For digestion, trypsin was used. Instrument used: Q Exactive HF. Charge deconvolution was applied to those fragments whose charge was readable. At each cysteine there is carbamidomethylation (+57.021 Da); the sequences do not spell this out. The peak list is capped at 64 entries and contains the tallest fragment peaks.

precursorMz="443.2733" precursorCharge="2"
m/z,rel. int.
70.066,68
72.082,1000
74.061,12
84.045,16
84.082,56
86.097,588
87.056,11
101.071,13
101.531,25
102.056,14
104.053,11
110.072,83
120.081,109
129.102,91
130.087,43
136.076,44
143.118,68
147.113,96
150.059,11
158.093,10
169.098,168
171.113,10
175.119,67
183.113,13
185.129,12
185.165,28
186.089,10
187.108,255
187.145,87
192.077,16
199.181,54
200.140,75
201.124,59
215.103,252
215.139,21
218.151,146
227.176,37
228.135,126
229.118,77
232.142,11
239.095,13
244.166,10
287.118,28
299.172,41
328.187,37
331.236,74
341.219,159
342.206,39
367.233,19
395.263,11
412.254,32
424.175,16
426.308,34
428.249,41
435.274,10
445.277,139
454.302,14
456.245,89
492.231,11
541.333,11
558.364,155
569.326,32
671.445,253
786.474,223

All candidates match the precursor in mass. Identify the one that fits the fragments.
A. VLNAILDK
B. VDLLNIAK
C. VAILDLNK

Choice B (VDLLNIAK).

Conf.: 99%
Fragment annotation:
72.08: imm(V)
84.08: imm(K-NH3)
86.10: imm(L/I)
87.06: imm(N)
129.10: y1-H2O
130.09: y1-NH3
147.11: y1
185.13: int IA
187.11: a2
199.18: int LL-CO
200.14: y2-H2O
201.12: y2-NH3
215.10: b2
218.15: y2
227.18: int LL
228.14: int LN
229.12: int DL
299.17: int NIA
328.19: b3
331.24: y3
341.22: int LLN
412.25: int LNIA
428.25: y4-NH3
445.28: y4
454.30: int LLNI
456.25: int DLLN
541.33: y5-NH3
558.36: y5
671.45: y6
786.47: y7